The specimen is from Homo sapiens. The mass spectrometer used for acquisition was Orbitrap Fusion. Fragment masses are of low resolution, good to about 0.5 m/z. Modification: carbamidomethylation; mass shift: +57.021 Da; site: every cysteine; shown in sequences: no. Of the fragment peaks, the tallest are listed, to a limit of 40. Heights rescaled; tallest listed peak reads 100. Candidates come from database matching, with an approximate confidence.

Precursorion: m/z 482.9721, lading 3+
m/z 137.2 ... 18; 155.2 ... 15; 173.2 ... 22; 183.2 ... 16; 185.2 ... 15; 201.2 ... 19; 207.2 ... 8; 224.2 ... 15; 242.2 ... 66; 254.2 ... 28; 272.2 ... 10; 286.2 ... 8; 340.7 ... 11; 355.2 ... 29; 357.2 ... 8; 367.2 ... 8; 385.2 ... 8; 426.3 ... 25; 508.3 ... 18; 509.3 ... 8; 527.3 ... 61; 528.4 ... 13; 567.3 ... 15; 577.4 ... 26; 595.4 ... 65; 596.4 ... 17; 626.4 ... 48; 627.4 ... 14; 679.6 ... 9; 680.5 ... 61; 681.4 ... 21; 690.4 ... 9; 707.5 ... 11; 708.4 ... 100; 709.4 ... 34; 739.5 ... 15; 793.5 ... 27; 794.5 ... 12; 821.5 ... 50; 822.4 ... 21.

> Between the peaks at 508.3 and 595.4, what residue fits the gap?
The gap comes to 87.1. The residue that fits is serine (S), residue mass 87.0.

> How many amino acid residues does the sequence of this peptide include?
The peptide has 13 residues.

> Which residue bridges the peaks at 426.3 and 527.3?
It works out to 101.0, which fits threonine (T) (residue mass 101.0).

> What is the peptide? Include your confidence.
{"IR(+10)VESLLVTAISK(+8)": "very high"}

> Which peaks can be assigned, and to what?
137.2 → y1-H2O+
155.2 → y1+
224.2 → y2-H2O+
242.2 → y2+
355.2 → y3+
426.3 → y4+
508.3 → b4+
527.3 → y5+
528.4 → y5+ 13C
567.3 → a5+
577.4 → b5-H2O+
595.4 → b5+
596.4 → b5+ 13C
626.4 → y6+
627.4 → y6+ 13C
690.4 → b6-H2O+
708.4 → b6+
709.4 → b6+ 13C
739.5 → y7+
821.5 → b7+
822.4 → b7+ 13C

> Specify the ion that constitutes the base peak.
The signal at m/z 708.4 corresponds to b6+, namely the first 6 residues (IRVESL), charge 1+.

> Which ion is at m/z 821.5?
Ion b7+ is the peak at m/z 821.5: the first 7 residues (IRVESLL), charge 1+.

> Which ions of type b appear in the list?
b4, b5, b6 and b7.

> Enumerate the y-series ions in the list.
y1, y2, y3, y4, y5, y6 and y7.